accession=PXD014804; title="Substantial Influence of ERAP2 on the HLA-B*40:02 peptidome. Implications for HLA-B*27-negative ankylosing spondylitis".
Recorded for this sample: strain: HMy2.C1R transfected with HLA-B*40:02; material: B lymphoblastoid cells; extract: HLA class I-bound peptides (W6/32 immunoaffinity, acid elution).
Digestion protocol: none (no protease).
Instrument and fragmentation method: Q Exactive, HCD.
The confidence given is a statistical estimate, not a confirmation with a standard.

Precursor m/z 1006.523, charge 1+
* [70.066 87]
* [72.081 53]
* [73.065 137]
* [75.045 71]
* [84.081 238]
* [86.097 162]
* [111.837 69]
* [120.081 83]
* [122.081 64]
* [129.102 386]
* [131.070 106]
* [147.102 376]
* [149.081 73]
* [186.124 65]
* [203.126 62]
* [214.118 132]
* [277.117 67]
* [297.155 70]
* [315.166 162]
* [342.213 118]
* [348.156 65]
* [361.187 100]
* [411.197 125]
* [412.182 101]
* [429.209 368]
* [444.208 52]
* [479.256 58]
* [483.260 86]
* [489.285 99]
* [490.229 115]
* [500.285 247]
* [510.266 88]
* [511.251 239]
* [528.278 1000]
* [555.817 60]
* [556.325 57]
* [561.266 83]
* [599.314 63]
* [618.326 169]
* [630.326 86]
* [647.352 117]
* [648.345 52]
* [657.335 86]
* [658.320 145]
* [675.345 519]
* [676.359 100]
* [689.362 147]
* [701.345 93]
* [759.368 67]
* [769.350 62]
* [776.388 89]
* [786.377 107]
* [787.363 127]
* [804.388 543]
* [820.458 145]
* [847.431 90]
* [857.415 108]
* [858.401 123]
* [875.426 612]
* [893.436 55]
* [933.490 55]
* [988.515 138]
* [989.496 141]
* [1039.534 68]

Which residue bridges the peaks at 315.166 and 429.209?
The gap is 114.043, which matches asparagine (N), residue mass 114.043.

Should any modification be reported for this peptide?
No, nothing to report.

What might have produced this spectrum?
GEKNVFEAL - almost certain

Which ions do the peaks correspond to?
528.278,b5
875.426,b8
804.388,b7
675.345,b6
429.209,b4
500.285,a5
511.251,b5-NH3
84.081,immonium K-NH3
315.166,b3
86.097,immonium L/I
658.320,b6-NH3
820.458,y7
989.496,precursor-NH3
988.515,precursor-H2O
214.118,internal NV
787.363,b7-NH3
411.197,b4-H2O
858.401,b8-NH3
342.213,internal KNV
647.352,a6
490.229,internal NVFE
857.415,b8-H2O
786.377,b7-H2O
412.182,b4-NH3
361.187,internal NVF
489.285,internal KNVF
847.431,a8
510.266,b5-H2O
657.335,b6-H2O
120.081,immonium F
277.117,internal FE
348.156,internal FEA
186.124,internal NV-CO
72.081,immonium V

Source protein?
Lanosterol 14-alpha demethylase (CYP51A1, Q16850), residues 196 to 204.

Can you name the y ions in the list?
y7.

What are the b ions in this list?
b3, b4, b5, b6, b7 and b8.

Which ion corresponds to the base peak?
The peak at m/z 528.278 belongs to b5, i.e. the first 5 residues (GEKNV), charge 1+.